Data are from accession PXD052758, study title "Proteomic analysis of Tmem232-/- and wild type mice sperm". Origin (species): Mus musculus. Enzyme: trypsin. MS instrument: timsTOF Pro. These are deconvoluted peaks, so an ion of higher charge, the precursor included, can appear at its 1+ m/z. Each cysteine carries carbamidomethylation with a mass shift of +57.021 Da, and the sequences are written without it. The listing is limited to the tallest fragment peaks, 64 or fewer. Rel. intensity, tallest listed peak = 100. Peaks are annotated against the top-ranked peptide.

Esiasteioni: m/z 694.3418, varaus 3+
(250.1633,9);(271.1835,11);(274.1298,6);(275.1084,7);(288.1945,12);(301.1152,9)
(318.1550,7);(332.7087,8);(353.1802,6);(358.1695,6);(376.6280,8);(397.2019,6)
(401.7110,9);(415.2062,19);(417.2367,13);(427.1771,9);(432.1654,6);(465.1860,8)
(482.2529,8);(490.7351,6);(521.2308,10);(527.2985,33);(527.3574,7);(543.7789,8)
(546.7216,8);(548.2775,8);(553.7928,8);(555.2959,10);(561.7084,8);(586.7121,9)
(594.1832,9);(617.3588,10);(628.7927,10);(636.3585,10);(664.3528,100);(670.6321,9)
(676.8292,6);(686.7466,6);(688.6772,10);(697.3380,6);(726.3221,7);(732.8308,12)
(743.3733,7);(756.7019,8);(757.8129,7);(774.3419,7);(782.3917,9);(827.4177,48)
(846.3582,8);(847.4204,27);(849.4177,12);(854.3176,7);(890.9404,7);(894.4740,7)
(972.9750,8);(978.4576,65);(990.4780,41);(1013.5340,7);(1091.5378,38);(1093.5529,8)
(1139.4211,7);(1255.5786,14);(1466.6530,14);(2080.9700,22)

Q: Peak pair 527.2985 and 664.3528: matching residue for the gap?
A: A residue mass of 137.0589, that of histidine (H), matches the observed gap of 137.0543.

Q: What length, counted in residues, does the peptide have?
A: Its length is 16 residues.

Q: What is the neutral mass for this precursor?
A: Multiplying (m/z − 1.00728) by 3 gives a neutral mass of 2080.004 Da.

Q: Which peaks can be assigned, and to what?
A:
y5: 617.3588
y7: 847.4204
y8: 978.4576
y9: 1091.5378
y14^2: 890.9404
b4: 527.2985
b5: 664.3528
b6: 827.4177
b7: 990.4780
b11^2: 732.8308
y7-18^2: 415.2062
b12-18^2: 774.3419
a5: 636.3585

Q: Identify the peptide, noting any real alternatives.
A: HYIIHYYLMDDTVEIR - very strong